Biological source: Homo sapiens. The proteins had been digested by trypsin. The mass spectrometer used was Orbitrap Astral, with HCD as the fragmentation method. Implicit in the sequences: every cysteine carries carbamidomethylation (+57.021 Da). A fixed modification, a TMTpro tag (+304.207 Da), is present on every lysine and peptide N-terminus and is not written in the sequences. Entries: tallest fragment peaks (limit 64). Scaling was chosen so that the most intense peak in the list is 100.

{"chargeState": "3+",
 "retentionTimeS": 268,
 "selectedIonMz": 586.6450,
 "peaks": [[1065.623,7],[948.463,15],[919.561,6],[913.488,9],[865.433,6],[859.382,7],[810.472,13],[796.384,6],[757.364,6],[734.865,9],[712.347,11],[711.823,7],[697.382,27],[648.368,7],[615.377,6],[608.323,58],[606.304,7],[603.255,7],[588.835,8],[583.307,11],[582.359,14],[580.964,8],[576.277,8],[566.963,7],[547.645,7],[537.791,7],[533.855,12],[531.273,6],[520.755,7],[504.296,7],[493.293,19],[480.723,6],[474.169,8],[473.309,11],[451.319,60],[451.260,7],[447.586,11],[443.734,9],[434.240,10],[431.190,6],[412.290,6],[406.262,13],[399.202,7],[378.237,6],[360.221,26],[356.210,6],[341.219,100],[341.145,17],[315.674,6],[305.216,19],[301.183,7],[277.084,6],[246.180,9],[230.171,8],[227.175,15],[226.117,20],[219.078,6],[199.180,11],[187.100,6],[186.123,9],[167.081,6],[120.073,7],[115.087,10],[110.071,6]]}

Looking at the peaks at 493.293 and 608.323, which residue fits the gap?
The spacing of 115.030 matches aspartate (D), whose residue mass is 115.027.

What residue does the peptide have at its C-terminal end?
Lysine (K)

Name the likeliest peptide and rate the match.
TSDPQDLDMK
Posterior probability: 0.99

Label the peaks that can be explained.
y1: 451.319
y2: 582.359
y3: 697.382
y4: 810.472
b1: 406.262
b2: 493.293
b3: 608.323
b6: 948.463
parent-NH3^3: 580.964
internal-DPQ: 341.145
tag ion: 305.216

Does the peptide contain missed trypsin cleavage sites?
No missed cleavages.

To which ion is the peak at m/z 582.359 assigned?
The ion observed at m/z 582.359 is y2. It represents the last 2 residues (MK), charge 1+.

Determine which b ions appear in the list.
b1, b2, b3 and b6.